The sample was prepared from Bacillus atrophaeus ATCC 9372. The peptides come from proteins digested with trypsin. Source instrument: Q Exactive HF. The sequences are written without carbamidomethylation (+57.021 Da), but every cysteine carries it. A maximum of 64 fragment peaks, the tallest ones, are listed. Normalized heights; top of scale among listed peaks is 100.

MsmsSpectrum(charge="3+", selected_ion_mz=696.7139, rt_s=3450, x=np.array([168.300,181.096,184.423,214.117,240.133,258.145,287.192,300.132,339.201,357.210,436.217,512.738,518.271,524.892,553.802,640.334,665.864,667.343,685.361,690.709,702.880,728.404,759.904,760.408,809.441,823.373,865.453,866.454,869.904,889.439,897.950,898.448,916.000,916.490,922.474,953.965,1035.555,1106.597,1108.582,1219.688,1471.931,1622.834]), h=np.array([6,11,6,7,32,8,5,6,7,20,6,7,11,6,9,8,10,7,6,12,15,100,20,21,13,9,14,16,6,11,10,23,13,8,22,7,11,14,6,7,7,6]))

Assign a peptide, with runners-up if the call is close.
- EKVNVNGGAIALGHPIGASGAR | 99%

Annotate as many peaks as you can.
int. VN at 214.12, b(2)-H2O at 240.13, b(2) at 258.15, b(3)-H2O at 339.20, b(3) at 357.21, y(6) at 518.27, y(12)++ at 553.80, y(15)-NH3++ at 665.86, b(6)-NH3 at 667.34, precursor-H2O+++ at 690.71, y(16)++ at 702.88, y(8) at 728.40, y(17)++ at 759.90, y(17)++ M+1 at 760.41, y(18)++ at 809.44, y(9) at 865.45, y(19)++ at 866.45, y(20)++ at 916.00, y(10) at 922.47, y(11) at 1035.56, y(12) at 1106.60, y(13) at 1219.69

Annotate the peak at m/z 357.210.
The peak at m/z 357.210 is assigned to b(3), which represents the first 3 residues (EKV), charge 1+.